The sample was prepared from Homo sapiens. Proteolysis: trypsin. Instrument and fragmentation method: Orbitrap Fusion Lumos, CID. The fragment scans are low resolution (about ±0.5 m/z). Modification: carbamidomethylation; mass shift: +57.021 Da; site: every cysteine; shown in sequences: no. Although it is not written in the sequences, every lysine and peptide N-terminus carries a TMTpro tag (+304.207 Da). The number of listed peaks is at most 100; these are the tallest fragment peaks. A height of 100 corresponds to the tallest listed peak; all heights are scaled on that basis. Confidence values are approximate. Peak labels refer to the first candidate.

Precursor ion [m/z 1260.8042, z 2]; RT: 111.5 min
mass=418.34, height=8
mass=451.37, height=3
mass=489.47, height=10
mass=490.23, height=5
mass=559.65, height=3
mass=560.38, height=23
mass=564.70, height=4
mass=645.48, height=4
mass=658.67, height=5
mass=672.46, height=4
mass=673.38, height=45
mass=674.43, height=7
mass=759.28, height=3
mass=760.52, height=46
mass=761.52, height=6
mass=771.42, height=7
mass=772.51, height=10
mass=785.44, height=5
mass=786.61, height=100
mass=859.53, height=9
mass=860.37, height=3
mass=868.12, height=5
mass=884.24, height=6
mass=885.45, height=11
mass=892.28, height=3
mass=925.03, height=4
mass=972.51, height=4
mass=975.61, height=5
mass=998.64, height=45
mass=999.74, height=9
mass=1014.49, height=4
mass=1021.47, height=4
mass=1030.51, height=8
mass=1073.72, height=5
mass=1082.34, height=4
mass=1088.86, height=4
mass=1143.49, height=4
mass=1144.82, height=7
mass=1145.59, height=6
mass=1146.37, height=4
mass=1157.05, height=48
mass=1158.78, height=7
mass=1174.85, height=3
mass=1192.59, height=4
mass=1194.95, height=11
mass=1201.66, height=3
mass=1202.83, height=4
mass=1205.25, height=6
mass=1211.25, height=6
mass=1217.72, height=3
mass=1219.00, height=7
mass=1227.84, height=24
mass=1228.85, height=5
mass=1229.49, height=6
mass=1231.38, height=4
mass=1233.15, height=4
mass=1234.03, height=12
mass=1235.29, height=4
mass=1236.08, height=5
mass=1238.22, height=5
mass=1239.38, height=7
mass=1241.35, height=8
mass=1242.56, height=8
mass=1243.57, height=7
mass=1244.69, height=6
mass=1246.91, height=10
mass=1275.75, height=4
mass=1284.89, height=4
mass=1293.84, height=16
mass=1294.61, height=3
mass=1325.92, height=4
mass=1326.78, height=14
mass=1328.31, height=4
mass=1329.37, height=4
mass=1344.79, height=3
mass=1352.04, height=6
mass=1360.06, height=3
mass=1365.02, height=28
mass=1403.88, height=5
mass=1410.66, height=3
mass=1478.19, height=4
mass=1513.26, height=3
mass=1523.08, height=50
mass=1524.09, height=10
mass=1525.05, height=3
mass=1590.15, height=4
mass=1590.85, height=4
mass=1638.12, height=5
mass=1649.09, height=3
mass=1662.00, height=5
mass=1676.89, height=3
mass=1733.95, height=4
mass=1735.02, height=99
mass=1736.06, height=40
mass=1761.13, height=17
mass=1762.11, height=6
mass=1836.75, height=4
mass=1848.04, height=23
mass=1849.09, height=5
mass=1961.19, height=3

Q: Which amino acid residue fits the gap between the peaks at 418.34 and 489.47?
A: The separation is 71.13, consistent with alanine (A) at residue mass 71.04.

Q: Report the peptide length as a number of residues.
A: 19 amino acid residues.

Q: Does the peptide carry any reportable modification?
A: No reportable modification.

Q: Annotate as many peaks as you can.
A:
mz,ion
451.37,y1 +K
760.52,y4 +PVL
859.53,y5 +V
1157.05,y8 +PSI
1227.84,y9 +A
1326.78,y10 +V
1523.08,y12 +PV
1638.12,y13 +D
1735.02,y14 +P
868.12,y14^2+
1848.04,y15 +I
1961.19,y16 +I
418.34,b1 +L
489.47,b2 +A
560.38,b3 +A
673.38,b4 +I
786.61,b5 +I
998.64,b7 +PD
1194.95,b9 +PV
1293.84,b10 +V
1365.02,b11 +A
1662.00,b14 +PSI
1761.13,b15 +V
1275.75,b10-H2O
674.43,b4 isotope
761.52,y4 isotope
860.37,y5 isotope
999.74,b7 isotope
1228.85,y9 isotope
1524.09,y12 isotope
1736.06,y14 isotope
1762.11,b15 isotope
1849.09,y15 isotope

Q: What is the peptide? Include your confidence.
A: LAAIIPDPVVAPSIVPVLK, probability 0.99

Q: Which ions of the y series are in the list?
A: y1, y4, y5, y8, y9, y10, y12, y13, y14, y15 and y16.

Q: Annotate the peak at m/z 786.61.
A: The signal at m/z 786.61 corresponds to b5, namely the first 5 residues (LAAII), charge 1+.